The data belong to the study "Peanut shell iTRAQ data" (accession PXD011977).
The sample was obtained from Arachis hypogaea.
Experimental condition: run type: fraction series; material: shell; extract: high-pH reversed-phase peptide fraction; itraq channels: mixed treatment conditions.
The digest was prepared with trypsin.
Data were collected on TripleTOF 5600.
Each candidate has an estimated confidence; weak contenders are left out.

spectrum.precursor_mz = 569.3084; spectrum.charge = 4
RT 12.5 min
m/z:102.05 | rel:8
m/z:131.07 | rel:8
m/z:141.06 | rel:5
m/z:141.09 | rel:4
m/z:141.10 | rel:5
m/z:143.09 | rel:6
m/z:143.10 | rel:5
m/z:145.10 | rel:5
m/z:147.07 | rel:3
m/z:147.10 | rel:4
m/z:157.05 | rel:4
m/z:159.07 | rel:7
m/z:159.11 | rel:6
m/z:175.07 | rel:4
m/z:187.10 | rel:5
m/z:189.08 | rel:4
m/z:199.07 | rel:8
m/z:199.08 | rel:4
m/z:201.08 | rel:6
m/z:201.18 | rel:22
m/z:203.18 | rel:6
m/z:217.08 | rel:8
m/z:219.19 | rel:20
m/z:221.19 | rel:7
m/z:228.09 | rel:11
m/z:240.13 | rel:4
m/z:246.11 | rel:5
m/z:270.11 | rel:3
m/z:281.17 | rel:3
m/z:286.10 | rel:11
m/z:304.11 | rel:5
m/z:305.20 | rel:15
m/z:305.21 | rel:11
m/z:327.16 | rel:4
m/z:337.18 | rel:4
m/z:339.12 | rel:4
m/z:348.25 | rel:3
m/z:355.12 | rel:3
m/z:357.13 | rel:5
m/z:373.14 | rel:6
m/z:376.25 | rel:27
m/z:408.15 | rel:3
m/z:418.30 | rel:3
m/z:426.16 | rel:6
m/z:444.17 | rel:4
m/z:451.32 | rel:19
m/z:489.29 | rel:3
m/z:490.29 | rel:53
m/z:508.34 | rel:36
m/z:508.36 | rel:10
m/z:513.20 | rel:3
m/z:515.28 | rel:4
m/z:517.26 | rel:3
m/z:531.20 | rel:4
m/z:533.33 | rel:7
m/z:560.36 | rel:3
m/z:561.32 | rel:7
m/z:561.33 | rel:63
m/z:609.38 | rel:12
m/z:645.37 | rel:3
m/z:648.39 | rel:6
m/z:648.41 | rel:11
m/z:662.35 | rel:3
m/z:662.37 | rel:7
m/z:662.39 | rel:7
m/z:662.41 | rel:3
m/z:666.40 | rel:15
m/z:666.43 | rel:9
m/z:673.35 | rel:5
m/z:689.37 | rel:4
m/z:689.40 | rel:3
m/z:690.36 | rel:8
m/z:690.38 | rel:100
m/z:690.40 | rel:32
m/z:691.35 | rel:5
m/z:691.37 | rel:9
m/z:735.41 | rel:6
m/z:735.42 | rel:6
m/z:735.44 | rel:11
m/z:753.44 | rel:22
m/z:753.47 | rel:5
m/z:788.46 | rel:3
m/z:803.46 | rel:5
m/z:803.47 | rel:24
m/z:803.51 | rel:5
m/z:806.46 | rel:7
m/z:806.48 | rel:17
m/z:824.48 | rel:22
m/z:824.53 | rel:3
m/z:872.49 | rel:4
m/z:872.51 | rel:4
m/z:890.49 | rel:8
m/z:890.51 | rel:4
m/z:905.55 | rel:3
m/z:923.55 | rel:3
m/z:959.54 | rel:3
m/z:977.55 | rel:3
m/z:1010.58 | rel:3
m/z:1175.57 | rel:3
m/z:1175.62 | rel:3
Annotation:
m/z 690.38: b4
m/z 561.33: b3
m/z 490.29: b2
m/z 508.34: y2
m/z 376.25: b1
m/z 824.48: y6
m/z 753.44: y5
m/z 451.32: y1
m/z 806.48: y6-H2O
m/z 666.40: y4
m/z 305.20: y3^2
m/z 609.38: y3
m/z 735.44: y5-H2O
m/z 305.21: whole tag
m/z 648.41: y4-H2O
m/z 890.49: b6
m/z 533.33: a3
m/z 673.35: b4-NH3
m/z 803.46: b5
m/z 872.49: b6-H2O
m/z 923.55: y7
m/z 1175.57: b9-H2O
m/z 905.55: y7-H2O
m/z 348.25: a1
m/z 1010.58: y8
Peptide candidates:
#1 (itraq8)-ANAEISSESASVASGTGK(itraq8) (confidence 99%)
Modified residues: an iTRAQ 8-plex tag on the N-terminus and an iTRAQ 8-plex tag on K18 | Theoretical neutral mass: 2273.1960 Da | Share of listed intensity explained: 51% | Bond coverage: 14 of 17 | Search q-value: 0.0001 | Neutral mass: 2273.204 Da